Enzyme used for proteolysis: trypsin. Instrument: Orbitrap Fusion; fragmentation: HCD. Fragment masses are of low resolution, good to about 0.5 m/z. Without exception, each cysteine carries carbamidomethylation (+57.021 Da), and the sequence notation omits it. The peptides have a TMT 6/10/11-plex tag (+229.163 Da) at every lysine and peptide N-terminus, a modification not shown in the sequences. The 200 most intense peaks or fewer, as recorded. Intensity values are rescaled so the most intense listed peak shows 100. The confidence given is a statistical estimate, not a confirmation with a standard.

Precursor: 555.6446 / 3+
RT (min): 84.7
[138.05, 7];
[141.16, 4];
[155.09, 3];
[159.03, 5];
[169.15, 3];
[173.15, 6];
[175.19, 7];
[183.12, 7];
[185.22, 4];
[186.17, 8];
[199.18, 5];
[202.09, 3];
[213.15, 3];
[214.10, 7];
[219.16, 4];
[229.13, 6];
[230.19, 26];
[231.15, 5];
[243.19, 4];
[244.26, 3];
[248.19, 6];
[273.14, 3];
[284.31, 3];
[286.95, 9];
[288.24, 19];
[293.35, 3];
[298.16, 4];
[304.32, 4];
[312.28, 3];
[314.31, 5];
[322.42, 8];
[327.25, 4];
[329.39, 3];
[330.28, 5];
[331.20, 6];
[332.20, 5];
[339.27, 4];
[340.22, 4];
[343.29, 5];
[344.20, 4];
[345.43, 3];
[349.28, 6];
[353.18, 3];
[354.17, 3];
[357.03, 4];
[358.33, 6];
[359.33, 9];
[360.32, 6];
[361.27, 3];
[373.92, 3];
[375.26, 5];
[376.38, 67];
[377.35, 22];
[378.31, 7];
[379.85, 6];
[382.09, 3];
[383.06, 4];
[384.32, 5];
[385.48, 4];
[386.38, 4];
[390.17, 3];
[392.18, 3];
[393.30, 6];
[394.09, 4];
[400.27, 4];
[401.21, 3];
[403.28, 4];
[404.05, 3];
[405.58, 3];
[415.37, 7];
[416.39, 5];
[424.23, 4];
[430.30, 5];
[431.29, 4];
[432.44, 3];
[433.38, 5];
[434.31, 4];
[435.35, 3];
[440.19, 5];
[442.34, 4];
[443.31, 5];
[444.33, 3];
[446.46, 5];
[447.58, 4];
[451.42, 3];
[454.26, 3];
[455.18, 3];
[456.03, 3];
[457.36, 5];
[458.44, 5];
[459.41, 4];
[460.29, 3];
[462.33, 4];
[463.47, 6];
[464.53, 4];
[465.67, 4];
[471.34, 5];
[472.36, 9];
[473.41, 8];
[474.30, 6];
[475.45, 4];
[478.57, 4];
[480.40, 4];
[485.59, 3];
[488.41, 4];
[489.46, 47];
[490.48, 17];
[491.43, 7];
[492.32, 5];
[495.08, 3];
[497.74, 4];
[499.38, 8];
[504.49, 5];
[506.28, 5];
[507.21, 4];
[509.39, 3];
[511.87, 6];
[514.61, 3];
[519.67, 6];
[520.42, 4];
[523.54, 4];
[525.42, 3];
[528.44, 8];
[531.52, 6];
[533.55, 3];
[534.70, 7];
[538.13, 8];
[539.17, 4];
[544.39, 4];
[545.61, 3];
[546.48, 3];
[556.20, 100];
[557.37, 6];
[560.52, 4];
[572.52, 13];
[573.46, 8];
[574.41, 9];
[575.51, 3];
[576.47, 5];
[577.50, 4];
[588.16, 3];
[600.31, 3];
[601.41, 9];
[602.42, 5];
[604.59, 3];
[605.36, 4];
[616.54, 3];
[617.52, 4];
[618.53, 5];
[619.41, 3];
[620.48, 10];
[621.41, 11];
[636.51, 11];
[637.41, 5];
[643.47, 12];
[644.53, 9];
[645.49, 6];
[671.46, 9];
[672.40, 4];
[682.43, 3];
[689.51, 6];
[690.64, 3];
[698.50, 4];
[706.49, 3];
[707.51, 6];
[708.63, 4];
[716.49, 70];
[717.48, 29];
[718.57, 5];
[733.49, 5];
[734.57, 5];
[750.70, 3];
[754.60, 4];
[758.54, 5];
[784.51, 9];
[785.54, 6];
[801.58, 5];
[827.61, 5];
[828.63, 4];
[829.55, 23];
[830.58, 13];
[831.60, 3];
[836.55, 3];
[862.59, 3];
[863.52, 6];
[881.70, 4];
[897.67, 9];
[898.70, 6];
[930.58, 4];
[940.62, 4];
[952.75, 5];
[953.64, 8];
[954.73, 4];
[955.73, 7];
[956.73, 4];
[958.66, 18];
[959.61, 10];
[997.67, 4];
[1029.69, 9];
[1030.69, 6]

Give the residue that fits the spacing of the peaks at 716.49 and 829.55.
The two peaks differ by 113.06; this matches leucine or isoleucine (L/I), residue mass 113.08.

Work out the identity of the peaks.
y1 +K at 376.38 | y2 +I at 489.46 | y3 +M[Oxidation] at 636.51 | y4 +A at 707.51 | y5 +E at 836.55 | b1 +E at 359.33 | b2 +L at 472.36 | b3 +E at 601.41 | b4 +D at 716.49 | b5 +L at 829.55 | b5++ at 415.37 | b6 +E at 958.66 | b7 +A at 1029.69 | y1-H2O at 358.33 | y4-H2O at 689.51 | y1 13C at 377.35 | y2 13C at 490.48 | y3 13C at 637.41 | y4-H2O 13C at 690.64 | b4 13C at 717.48 | b5 13C at 830.58 | b6 13C at 959.61 | b7 13C at 1030.69

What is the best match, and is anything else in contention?
ELEDLEAM[Oxidation]IK - secure

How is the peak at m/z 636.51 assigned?
At m/z 636.51 the ion is y3, which denotes the last 3 residues (MIK), charge 1+.

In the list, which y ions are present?
y1, y2, y3, y4 and y5.

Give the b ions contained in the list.
b1, b2, b3, b4, b5, b6 and b7.

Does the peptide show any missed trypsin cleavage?
No.